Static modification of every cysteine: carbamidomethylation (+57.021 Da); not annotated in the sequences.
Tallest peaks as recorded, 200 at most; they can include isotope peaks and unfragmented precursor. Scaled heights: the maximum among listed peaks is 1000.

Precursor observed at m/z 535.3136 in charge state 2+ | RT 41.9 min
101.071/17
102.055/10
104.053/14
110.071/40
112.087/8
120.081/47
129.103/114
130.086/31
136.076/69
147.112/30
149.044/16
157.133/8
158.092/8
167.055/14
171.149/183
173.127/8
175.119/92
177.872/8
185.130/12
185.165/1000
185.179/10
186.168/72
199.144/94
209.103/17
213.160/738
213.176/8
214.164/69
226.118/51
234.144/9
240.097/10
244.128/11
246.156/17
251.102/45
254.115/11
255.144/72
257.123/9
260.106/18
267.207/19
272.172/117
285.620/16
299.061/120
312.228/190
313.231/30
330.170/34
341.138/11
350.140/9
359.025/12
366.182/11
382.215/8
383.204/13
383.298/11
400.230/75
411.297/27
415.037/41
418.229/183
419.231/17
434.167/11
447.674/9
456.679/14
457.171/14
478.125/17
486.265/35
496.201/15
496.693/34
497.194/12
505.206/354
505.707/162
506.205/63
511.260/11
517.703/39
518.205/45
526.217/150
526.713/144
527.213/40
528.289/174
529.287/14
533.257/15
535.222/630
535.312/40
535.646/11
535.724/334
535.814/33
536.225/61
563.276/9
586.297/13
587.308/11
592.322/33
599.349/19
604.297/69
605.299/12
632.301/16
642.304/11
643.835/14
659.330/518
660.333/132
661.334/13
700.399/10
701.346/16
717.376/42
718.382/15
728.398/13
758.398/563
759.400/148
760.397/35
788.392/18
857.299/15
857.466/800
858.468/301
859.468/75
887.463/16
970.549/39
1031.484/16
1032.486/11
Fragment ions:
- 175.119: y1 +R
- 272.172: y2 +P
- 400.230: y3 +Q
- 528.289: y4 +Q
- 659.330: y5 +M
- 330.170: y5²⁺
- 758.398: y6 +V
- 857.466: y7 +V
- 970.549: y8 +I
- 213.160: b2 +VI
- 312.228: b3 +V
- 411.297: b4 +V
- 158.092: y1-NH3
- 255.144: y2-NH3
- 383.204: y3-NH3
- 511.260: y4-NH3
- 642.304: y5-NH3
- 185.165: a2
- 535.312: p²⁺
- 171.149: internal VV-CO
- 199.144: internal VV
- 226.118: internal QP
- 257.123: internal QQ
- 260.106: internal MQ
- 101.071: immonium Q
- 104.053: immonium M
- 112.087: immonium R-NH3
- 186.168: a2 M+1
- 214.164: b2 M+1
- 313.231: b3 M+1
- 529.287: y4 M+1
- 535.814: p²⁺ M+1
- 660.333: y5 M+1
- 661.334: y5 M+2
- 759.400: y6 M+1
- 760.397: y6 M+2
- 858.468: y7 M+1
- 859.468: y7 M+2
Possible identities: {"VIVVMQQPR": "firm"}
Mods: none
Precursor mass error: +1.2 ppm
From protein: Matrilysin (MMP7, P55032)
Position in protein: 73-81
Order not fixed by the main ion series: none

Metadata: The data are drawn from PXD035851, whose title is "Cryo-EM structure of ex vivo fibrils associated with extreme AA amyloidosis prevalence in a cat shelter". The sample originates from Felis catus. Sample conditions: strain: domestic short hair; material: kidney; health: AA amyloidosis with renal failure; setting: animal shelter. Proteins were proteolysed with trypsin. Instrument: Q Exactive; fragmentation: HCD.